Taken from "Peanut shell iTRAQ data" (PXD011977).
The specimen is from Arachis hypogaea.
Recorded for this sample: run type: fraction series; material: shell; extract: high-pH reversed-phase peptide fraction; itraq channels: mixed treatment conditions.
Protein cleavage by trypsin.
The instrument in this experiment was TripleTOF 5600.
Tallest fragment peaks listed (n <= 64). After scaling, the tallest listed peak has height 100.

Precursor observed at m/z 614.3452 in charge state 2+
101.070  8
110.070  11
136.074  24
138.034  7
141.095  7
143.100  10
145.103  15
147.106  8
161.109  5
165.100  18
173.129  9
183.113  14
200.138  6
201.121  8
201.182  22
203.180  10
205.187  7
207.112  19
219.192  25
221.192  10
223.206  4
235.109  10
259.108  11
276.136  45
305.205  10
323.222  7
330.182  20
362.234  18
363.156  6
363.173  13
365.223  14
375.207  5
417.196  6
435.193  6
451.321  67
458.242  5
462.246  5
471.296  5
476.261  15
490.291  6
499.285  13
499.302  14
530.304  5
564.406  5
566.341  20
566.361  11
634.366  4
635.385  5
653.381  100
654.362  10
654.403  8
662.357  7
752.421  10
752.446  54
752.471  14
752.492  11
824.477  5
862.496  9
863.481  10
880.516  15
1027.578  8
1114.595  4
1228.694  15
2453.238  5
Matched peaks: 451.32 y1 +K(itraq8), 566.34 y2 +D, 653.38 y3 +S, 752.45 y4 +V, 880.52 y5 +Q, 1027.58 y6 +F, 1114.60 y7 +S, 201.12 b2 +LS, 662.36 b6, 862.50 y5-H2O, 863.48 y5-NH3, 183.11 b2-H2O, 330.18 b3-H2O, 458.24 b4-H2O, 173.13 a2, 375.21 int(FQV)
Best candidate: LSFQVSDK(itraq8)
Confidence: secure
Calculated monoisotopic mass: 1226.6814 Da; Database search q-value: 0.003; Measured neutral mass: 1226.676 Da; Residues whose order the peaks leave open: none